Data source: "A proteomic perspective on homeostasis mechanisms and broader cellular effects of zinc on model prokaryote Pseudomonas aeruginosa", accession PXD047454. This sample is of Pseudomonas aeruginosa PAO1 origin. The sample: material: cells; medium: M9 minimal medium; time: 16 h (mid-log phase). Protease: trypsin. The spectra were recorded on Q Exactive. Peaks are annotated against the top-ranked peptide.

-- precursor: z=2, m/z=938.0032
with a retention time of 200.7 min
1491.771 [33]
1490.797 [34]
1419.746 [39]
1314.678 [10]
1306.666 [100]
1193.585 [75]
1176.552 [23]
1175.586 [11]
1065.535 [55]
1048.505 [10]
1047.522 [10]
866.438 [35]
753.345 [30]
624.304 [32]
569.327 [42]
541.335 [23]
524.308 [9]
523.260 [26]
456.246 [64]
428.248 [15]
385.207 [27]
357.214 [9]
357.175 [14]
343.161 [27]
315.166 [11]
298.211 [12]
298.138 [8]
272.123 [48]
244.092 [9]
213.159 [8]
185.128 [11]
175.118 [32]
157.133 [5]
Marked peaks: 157.13: internal IA-CO; 175.12: y1; 185.13: internal IA; 213.16: internal VI; 272.12: b3; 298.21: internal IAI; 357.21: a4; 385.21: b4; 428.25: a5; 456.25: b5; 523.26: y4; 541.34: a6; 569.33: b6; 624.30: y5; 753.35: y6; 866.44: y7; 1047.52: y9-H2O; 1048.51: y9-NH3; 1065.54: y9; 1175.59: y10-H2O; 1176.55: y10-NH3; 1193.59: y10; 1306.67: y11; 1419.75: y12; 1490.80: y13
Best candidate: GDVIAILQQALETNSFR
Assignment confidence: 0.99
Molecular formula: C82H135N23O27
Theoretical neutral mass: 1873.9898 Da
Explained intensity: 87%
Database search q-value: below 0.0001
From protein: FimX (fimX, Q9HUK6)
Location: 441-457
Neutral mass: 1873.992 Da
Stretches of unproven order: G1-V3, Q9-A10, N14-F16